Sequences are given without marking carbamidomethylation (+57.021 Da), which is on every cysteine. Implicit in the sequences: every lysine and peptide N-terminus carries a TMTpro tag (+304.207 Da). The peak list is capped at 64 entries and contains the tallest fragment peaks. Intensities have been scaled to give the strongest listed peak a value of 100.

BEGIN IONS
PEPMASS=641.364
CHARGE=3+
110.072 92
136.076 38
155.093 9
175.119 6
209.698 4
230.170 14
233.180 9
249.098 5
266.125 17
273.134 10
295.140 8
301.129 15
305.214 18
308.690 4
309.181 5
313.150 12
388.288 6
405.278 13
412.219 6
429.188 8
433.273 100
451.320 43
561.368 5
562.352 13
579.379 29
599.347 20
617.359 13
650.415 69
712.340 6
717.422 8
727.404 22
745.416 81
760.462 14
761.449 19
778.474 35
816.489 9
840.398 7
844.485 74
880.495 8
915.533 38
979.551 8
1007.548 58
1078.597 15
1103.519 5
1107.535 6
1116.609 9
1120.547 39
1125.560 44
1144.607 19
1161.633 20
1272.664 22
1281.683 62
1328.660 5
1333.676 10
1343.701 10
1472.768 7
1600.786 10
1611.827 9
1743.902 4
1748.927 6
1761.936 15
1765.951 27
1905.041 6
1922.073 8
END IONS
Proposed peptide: QPSQVYHQAQK 99%
Modifications: only the fixed ones | Calculated monoisotopic mass: 1921.0667 Da | Explained intensity: 74% | Backbone bonds with an ion: 9 of 10 | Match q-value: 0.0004 | Neutral mass: 1921.070 Da
Labelled peaks: b1 (433.273); imm(H) (110.072); b4 (745.416); b5 (844.485); y3 (650.415); b6 (1007.548); y1 (451.320); imm(Y) (136.076); y5 (915.533); y4 (778.474); y2 (579.379); b8 (1272.664); b4-H2O (727.404); b3-H2O (599.347); b7 (1144.607); y4-NH3 (761.449); cleaved tag (305.214); int HQ (266.125); y6 (1078.597); int YH (301.129); y4-H2O (760.462); b3 (617.359); a1 (405.278); y2-NH3 (562.352); int PSQ (313.150); int YH-CO (273.134); b9 (1343.701); a5 (816.489); a7 (1116.609); prec (1922.073); int PSQ-H2O (295.140); a4 (717.422); a6 (979.551); int YHQ (429.188); int PSQVYH (712.340); int PSQV (412.219); y2-H2O (561.368)

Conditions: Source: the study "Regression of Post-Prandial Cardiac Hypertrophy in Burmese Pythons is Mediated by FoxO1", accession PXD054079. Sample: Python bivittatus. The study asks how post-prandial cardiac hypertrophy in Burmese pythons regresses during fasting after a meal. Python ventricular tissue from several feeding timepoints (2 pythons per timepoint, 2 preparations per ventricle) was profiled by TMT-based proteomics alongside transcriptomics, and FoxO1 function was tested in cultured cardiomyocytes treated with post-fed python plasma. Digestion of the proteins employed trypsin. The instrument used was Q Exactive HF-X. Note that fragments of known charge are reported as if singly charged.